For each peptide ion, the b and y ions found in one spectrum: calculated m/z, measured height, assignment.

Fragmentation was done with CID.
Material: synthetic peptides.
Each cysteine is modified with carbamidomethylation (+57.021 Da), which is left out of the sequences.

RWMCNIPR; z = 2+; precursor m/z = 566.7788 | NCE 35
175.119  14 y1
272.172  29 y2
385.256  10 y3
474.228  14 b3
488.728  10 y7^2
499.299  5 y4
634.259  10 b4
659.329  14 y5
748.302  38 b5
790.370  38 y6
861.386  100 b6
958.439  24 b7
976.449  100 y7

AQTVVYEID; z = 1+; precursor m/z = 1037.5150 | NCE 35
400.219  2 b4
499.287  8 b5
539.235  4 y4
638.303  18 y5
662.351  13 b6
737.372  2 y6
791.393  41 b7
838.419  9 y7
904.477  100 b8

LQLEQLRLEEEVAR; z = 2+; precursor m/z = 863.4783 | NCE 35
242.150  2 b2
246.156  2 y2
345.224  28 y3
355.234  5 b3
441.264  4 b7^2
474.267  44 y4
484.277  5 b4
497.806  2 b8^2
501.272  5 y8^2
557.814  5 y9^2
562.327  3 b9^2
603.310  49 y5
612.335  3 b5
621.844  49 y10^2
626.848  10 b10^2
686.365  7 y11^2
691.370  9 b11^2
725.419  12 b6
732.352  52 y6
740.904  5 b12^2
742.907  7 y12^2
776.422  1 b13^2
806.936  8 y13^2
845.436  100 y7
881.520  18 b7
994.604  13 b8
1001.537  5 y8
1114.621  4 y9
1123.647  57 b9
1242.680  3 y10
1252.690  67 b10
1381.732  57 b11
1480.801  20 b12
1551.838  35 b13

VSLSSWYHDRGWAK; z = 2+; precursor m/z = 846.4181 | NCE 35
387.224  2 b4
404.229  3 y3
461.251  10 y4
474.256  2 b5
516.754  2 y8^2
538.246  1 b9^2
609.794  5 y9^2
616.296  4 b10^2
617.352  78 y5
644.807  11 b11^2
653.310  19 y10^2
660.335  3 b6
696.826  29 y11^2
732.379  28 y6
737.847  45 b12^2
753.368  33 y12^2
773.365  100 b13^2
796.884  29 y13^2
823.398  11 b7
869.438  40 y7
960.457  12 b8
1032.501  42 y8
1075.484  60 b9
1218.580  17 y9
1231.585  12 b10
1288.607  8 b11
1305.612  11 y10
1392.644  7 y11
1474.686  13 b12
1505.728  1 y12
1545.723  6 b13

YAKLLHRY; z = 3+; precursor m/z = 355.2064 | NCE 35
182.081  6 y1
235.108  9 b2
238.124  15 y3^2
294.666  4 y4^2
295.189  5 b5^2
338.182  11 y2
363.203  2 b3
415.256  52 y6^2
441.769  4 b7^2
450.774  100 y7^2
475.241  23 y3
476.287  11 b4
588.325  7 y4
589.371  4 b5
701.409  8 y5